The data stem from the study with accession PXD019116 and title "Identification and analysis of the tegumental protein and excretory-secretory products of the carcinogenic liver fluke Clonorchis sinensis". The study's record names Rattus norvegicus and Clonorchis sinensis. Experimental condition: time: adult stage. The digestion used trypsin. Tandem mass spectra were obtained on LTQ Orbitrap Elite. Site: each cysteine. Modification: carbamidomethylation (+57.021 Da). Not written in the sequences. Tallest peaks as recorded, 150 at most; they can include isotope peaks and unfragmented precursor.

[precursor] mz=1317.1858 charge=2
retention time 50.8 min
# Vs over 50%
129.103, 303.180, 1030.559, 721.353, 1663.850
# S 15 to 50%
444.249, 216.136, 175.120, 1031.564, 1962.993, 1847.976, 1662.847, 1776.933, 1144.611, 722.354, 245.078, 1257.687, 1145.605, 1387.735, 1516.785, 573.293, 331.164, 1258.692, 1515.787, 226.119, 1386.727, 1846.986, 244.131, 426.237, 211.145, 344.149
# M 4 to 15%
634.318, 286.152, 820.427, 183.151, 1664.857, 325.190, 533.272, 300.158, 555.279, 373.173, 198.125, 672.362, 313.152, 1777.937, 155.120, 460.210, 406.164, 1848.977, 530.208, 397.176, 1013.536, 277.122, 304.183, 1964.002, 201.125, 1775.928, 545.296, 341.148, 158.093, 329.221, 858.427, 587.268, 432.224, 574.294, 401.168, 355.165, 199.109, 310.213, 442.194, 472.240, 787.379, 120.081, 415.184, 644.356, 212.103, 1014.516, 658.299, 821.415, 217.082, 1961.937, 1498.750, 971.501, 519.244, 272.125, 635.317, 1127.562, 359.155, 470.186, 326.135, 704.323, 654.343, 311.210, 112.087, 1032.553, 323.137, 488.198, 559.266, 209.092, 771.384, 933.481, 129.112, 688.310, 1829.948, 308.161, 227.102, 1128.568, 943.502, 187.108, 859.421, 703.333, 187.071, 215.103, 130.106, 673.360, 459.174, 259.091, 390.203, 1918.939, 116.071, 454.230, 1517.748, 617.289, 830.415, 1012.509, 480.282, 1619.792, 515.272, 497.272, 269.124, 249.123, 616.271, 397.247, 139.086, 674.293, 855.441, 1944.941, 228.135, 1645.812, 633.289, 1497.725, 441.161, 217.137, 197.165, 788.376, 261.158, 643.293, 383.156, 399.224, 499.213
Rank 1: LSKDEVDALFEELNPLVSTTEQR
Certainty: almost certain
Modified residues: none | Monoisotopic mass: 2632.3232 Da | Precursor error: +12.9 ppm | Matched intensity: 70% | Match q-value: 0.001 | Protein: Myoglobin (CSKR_112293, Q8T6J8) | Location: 4-26 | Species: Clonorchis sinensis | Specificity: one end was not made by the enzyme
Fragment ions:
175.120 y1 +R
303.180 y2 +Q
432.224 y3 +E
533.272 y4 +T
634.318 y5 +T
721.353 y6 +S
820.427 y7 +V
1030.559 y9 +PL
1144.611 y10 +N
1257.687 y11 +L
1386.727 y12 +E
1515.787 y13 +E
1662.847 y14 +F
1775.928 y15 +L
1846.986 y16 +A
201.125 b2 +LS
329.221 b3 +K
444.249 b4 +D
573.293 b5 +E
672.362 b6 +V
787.379 b7 +D
858.427 b8 +A
971.501 b9 +L
158.093 y1-NH3
286.152 y2-NH3
617.289 y5-NH3
703.333 y6-H2O
704.323 y6-NH3
1013.536 y9-NH3
1498.750 y13-NH3
1645.812 y14-NH3
1829.948 y16-NH3
311.210 b3-H2O
426.237 b4-H2O
555.279 b5-H2O
654.343 b6-H2O
545.296 a5
183.151 internal PL-CO
187.071 internal DA
187.108 internal VS
198.125 internal SK-H2O
211.145 internal PL
212.103 internal NP
215.103 internal VD
216.136 internal SK
217.082 internal DE-CO
228.135 internal LN
244.131 internal KD
245.078 internal DE
249.123 internal FE-CO
277.122 internal FE
300.158 internal DAL
310.213 internal PLV
313.152 internal SKD-H2O
325.190 internal LNP
326.135 internal DEV-H2O
331.164 internal SKD
344.149 internal DEV
355.165 internal KDE-H2O
373.173 internal KDE
390.203 internal LFE
397.247 internal PLVS
399.224 internal VDAL
406.164 internal FEE
415.184 internal EVDA
454.230 internal ELNP
459.174 internal DEVD
460.210 internal SKDE
112.087 Imm-R-NH3
120.081 Imm-F
217.137 internal SK M+1
304.183 y2 M+1
574.294 b5 M+1
635.317 y5 M+1
673.360 b6 M+1
722.354 y6 M+1
788.376 b7 M+1
1031.564 y9 M+1
1145.605 y10 M+1
1258.692 y11 M+1
1387.735 y12 M+1
1516.785 y13 M+1
1663.850 y14 M+1
1664.857 y14 M+2
1847.976 y16 M+1
1848.977 y16 M+2